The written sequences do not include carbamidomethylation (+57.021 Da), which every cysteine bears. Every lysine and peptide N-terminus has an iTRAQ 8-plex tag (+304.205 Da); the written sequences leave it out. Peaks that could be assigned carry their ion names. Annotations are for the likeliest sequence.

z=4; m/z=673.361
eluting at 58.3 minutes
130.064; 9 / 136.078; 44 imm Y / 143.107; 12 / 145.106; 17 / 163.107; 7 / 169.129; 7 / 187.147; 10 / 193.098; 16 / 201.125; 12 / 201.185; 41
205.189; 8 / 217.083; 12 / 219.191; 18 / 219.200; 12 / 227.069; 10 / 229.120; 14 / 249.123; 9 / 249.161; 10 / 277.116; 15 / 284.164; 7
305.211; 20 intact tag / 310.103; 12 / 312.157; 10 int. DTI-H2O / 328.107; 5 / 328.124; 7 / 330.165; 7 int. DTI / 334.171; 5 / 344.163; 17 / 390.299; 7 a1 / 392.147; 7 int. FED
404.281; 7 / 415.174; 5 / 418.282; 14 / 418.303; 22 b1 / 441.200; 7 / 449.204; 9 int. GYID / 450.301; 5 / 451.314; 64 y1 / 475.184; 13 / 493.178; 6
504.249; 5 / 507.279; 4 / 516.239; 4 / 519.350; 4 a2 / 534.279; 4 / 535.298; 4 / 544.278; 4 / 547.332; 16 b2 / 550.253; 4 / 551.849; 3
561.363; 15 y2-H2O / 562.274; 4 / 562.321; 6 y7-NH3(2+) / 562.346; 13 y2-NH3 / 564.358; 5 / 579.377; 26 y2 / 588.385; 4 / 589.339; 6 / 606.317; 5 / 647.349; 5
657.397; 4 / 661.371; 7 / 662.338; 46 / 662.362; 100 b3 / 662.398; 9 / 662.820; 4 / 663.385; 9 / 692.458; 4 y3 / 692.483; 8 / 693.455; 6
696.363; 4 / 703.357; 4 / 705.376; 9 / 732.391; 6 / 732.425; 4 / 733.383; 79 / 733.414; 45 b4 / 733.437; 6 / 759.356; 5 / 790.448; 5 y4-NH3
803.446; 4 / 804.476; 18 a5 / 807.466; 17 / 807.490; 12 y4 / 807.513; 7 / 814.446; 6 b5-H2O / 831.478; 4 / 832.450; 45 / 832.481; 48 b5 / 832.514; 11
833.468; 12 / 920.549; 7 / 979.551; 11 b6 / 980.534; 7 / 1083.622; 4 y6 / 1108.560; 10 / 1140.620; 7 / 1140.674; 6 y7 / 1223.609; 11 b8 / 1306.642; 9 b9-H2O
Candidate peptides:
1. LEDAVFEDTIIGYIDLQK | 0.99
Bond coverage: 13 of 17
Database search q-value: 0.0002
Taxon: Arachis hypogaea
Observed mass: 2689.415 Da

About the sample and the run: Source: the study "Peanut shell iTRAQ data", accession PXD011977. The sample is from Arachis hypogaea. Sample details: run type: fraction series; material: shell; extract: high-pH reversed-phase peptide fraction; itraq channels: mixed treatment conditions. Peptides were generated by digestion with trypsin. Measured on TripleTOF 5600.